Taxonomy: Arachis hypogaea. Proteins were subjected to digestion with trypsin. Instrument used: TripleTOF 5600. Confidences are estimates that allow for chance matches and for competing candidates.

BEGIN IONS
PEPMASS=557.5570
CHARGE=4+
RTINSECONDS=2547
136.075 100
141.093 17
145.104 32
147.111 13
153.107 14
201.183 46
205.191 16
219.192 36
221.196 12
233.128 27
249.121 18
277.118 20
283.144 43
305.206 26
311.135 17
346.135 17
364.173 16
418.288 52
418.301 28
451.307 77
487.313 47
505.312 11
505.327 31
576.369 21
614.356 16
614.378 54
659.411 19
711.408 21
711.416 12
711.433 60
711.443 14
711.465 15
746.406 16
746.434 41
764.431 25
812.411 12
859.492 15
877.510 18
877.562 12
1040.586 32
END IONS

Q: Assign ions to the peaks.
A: y1+ 451.307, y2+ 614.378, y3+ 711.433, b1+ 418.301, b2+ 505.327, b3+ 576.369, b5+ 764.431, b6+ 877.510, b7+ 1040.586, b2-H2O+ 487.313, b4-H2O+ 659.411, b5-H2O+ 746.434, b6-H2O+ 859.492, FE-CO internal 249.121, FE internal 277.118, YF-CO internal 283.144, YF internal 311.135, immonium Y 136.075, tag ion 305.206

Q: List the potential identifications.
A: [+304.2054]-ISATSIYFESLPYK[+304.2054] 99%

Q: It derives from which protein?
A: Serine hydroxymethyltransferase (Ahy_B03g061764, A0A444ZRW6), residues 147 to 160 (other genes whose proteins hold it: 2).

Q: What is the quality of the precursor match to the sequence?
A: m/z (calc) = 557.5672; error = -18.3 ppm.